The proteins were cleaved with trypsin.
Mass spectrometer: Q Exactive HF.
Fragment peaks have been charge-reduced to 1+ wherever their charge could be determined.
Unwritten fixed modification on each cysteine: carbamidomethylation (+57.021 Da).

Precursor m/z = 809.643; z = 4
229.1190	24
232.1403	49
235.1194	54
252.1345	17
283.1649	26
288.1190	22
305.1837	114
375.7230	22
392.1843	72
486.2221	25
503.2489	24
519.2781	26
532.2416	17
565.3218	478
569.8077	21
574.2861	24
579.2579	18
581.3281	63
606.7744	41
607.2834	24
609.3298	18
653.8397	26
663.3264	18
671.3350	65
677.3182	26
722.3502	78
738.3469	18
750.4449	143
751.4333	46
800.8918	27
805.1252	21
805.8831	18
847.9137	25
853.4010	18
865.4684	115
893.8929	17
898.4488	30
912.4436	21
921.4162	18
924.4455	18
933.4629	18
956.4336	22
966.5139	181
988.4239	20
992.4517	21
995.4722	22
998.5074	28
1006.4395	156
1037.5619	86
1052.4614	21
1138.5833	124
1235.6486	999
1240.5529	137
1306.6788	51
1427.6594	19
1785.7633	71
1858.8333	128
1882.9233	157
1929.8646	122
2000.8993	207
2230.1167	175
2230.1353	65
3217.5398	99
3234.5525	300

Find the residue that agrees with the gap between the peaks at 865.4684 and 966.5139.
The difference is 101.0455, which corresponds to threonine (T), residue mass 101.0477.

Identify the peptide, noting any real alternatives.
SKGTEASSEEPHISTSTEAAPTATDGKPHVGR 0.99

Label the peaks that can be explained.
y2 = 232.1403, y5 = 565.3218, y5^2 = 283.1649, y7 = 750.4449, y7^2 = 375.7230, y8 = 865.4684, y9 = 966.5139, y10 = 1037.5619, y10^2 = 519.2781, y11 = 1138.5833, y11^2 = 569.8077, y12 = 1235.6486, y13 = 1306.6788, y13^2 = 653.8397, y17^2 = 847.9137, y18^2 = 898.4488, y19 = 1882.9233, y20^2 = 998.5074, y22 = 2230.1167, b5 = 503.2489, b6 = 574.2861, b10 = 1006.4395, b12 = 1240.5529, b13^2 = 677.3182, b18 = 1858.8333, b19 = 1929.8646, b20 = 2000.8993, y12-H2O^2 = 609.3298, y19-NH3^2 = 933.4629, b5-NH3 = 486.2221, b10-H2O = 988.4239, b16-H2O^2 = 805.8831, b18-NH3^2 = 921.4162, b19-H2O^2 = 956.4336, b20-NH3^2 = 992.4517, prec-H2O^4 = 805.1252, int PH = 235.1194, int GTE = 288.1190